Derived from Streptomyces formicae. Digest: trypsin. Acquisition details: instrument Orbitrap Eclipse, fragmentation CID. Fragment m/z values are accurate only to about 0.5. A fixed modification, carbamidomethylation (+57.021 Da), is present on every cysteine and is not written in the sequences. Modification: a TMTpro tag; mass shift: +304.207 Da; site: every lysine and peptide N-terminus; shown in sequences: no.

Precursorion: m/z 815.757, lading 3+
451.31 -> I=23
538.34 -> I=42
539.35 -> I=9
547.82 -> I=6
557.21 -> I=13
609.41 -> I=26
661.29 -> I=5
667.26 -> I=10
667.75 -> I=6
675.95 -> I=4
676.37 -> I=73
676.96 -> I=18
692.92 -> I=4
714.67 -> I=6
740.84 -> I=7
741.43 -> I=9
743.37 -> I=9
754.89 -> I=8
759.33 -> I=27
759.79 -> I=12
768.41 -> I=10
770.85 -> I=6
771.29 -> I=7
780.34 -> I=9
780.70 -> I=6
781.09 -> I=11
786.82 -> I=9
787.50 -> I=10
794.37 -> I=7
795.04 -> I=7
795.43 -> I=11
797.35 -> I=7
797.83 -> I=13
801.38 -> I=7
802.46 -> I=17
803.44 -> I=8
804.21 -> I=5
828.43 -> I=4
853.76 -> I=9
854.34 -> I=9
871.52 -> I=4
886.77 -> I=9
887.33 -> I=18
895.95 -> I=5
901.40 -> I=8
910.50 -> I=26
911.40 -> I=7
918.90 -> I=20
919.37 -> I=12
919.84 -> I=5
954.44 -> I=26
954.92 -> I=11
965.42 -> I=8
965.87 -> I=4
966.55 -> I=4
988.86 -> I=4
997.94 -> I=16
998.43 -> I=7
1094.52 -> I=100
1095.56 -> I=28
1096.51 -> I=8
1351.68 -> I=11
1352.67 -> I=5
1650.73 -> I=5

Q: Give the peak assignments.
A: y1 451.31; y2 538.34; y3 609.41; y4 795.43; y5 910.50; y9 1351.68; y9++ 676.37; y10++ 740.84; y12++ 887.33; y14++ 965.87; b5 802.46; b6 965.42; b7 1094.52; b7++ 547.82; b11++ 768.41; b12 1650.73; b13++ 918.90; b14++ 954.44; b15++ 997.94; b11-H2O++ 759.33; b15-H2O++ 988.86; y2 isotope 539.35; b5 isotope 803.44; y5 isotope 911.40; b7 isotope 1095.56; y9 isotope 1352.67

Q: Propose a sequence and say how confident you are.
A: PLTGEYEPGTWDWASK, near certain, 99%

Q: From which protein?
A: AclJ (KY5_0451, A0A291Q168), residues 2 to 17.

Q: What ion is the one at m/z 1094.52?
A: That peak, m/z 1094.52, is b7: the first 7 residues (PLTGEYE), charge 1+.